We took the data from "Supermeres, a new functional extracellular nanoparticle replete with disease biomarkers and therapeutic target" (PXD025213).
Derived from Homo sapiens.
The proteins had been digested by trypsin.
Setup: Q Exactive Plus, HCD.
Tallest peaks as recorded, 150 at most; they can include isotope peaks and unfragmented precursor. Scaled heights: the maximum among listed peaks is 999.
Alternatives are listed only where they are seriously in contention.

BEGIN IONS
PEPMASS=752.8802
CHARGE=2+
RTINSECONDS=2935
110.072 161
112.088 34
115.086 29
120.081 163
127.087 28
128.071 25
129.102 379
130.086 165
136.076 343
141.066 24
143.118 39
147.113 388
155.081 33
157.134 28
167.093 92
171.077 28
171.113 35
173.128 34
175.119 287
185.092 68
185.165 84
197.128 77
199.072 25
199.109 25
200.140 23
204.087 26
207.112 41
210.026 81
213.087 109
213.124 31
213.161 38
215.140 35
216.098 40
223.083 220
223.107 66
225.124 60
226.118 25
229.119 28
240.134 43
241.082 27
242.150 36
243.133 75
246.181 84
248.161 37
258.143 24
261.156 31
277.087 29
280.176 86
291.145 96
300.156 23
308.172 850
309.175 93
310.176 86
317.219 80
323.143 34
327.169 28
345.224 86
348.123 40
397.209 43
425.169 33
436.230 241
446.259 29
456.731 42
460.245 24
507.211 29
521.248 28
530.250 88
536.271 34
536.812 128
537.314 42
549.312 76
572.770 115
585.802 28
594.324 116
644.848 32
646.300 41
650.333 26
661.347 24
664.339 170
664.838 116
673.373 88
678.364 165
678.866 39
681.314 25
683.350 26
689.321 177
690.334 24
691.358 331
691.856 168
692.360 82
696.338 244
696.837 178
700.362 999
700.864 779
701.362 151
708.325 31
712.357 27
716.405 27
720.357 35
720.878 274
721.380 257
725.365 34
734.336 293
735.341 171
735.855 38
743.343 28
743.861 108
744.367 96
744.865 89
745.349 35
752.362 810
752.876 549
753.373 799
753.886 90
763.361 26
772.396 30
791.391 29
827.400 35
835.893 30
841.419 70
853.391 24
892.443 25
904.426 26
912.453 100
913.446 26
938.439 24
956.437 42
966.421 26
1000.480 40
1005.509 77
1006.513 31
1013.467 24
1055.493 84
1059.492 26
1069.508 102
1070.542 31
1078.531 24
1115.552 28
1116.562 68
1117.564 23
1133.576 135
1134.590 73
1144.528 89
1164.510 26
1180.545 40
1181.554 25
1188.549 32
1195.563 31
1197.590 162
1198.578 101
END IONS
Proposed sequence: IH[+57.0215]QIEYAM[+15.9949]EAVK
Confidence: 70%
What each peak is: 110.072 is Imm-H | 129.102 is y1-H2O+ | 130.086 is y1-NH3+ | 136.076 is Imm-Y | 147.113 is y1+ | 246.181 is y2+ | 280.176 is a2+ | 300.156 is internal EAV | 308.172 is b2+ | 309.175 is b2+ 13C | 317.219 is y3+ | 348.123 is internal AM[+15.9949]E | 436.230 is b3+ | 446.259 is y4+ | 456.731 is b7++ | 521.248 is b8-H2O++ | 530.250 is b8++ | 549.312 is b4+ | 664.339 is y6+ | 678.364 is b5+ | 696.338 is y11++ | 696.837 is y11++ 13C | 720.878 is parent-CH4SO++ | 721.380 is parent-CH4SO++ 13C | 743.861 is parent-H2O++ | 744.367 is parent-H2O++ 13C | 744.865 is parent-H2O++ 13C2 | 752.876 is parent++ | 753.373 is parent++ 13C | 827.400 is y7+ | 841.419 is b6+ | 892.443 is y8-CH4SO+ | 912.453 is b7+ | 938.439 is y8-H2O+ | 956.437 is y8+ | 1059.492 is b8+ | 1069.508 is y9+ | 1133.576 is y10-CH4SO+ | 1134.590 is y10-CH4SO+ 13C | 1180.545 is y10-NH3+ | 1181.554 is y10-NH3+ 13C | 1188.549 is b9+ | 1197.590 is y10+